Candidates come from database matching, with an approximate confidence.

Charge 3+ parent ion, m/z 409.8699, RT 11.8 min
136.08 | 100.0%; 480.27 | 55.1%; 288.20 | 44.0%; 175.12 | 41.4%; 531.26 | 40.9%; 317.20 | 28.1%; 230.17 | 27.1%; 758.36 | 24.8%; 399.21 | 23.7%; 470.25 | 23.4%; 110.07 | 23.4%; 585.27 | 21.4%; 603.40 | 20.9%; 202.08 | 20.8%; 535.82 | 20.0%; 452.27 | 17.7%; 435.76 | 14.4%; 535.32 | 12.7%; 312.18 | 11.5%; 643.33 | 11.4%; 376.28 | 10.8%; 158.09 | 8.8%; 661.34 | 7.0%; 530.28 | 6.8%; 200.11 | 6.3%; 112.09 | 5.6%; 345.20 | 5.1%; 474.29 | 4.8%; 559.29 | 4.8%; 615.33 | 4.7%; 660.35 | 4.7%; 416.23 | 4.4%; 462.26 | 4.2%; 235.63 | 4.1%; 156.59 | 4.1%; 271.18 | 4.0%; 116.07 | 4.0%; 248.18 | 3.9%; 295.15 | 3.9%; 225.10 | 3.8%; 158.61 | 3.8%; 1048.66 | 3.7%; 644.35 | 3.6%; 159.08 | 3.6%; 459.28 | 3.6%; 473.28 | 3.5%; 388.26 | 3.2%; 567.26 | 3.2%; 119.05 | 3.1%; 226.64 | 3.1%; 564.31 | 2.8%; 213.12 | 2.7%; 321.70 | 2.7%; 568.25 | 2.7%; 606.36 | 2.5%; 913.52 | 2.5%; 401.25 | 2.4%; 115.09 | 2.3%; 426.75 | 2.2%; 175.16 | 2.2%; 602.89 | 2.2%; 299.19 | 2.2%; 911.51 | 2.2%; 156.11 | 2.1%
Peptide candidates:
- [TMT6plex]-SYYDASHR - 99%
Modifications: a TMT 6/10/11-plex tag on the N-terminus
Theoretical neutral mass: 1226.5883 Da
Precursor mass error: -0.3 ppm
Intensity explained: 61%
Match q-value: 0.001
Peptide ends: one end was not made by the enzyme
What each peak is: 136.08 immonium Y | 480.27 b_2 | 175.12 y_1 | 317.20 b_1 | 230.17 tag ion | 758.36 b_4 | 399.21 y_3 | 470.25 y_4 | 110.07 immonium H | 585.27 y_5 | 452.27 a_2 | 312.18 y_2 | 643.33 b_3 | 158.09 y_1-NH3 | 200.11 y_3++ | 112.09 immonium R-NH3 | 615.33 a_3 | 462.26 b_2-H2O | 235.63 y_4++ | 156.59 y_2++ | 295.15 y_2-NH3 | 225.10 internal-SH | 159.08 internal-AS | 567.26 y_5-H2O | 568.25 y_5-NH3

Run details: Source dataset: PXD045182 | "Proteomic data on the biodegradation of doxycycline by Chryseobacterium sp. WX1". The sample derives from Chryseobacterium sp. P567. Experimental condition: strain: WX1; material: cells; time: 24 h; medium: doxycycline degradation medium. Peptides were produced with trypsin as the protease. Instrument: Orbitrap Exploris 480; fragmentation: HCD.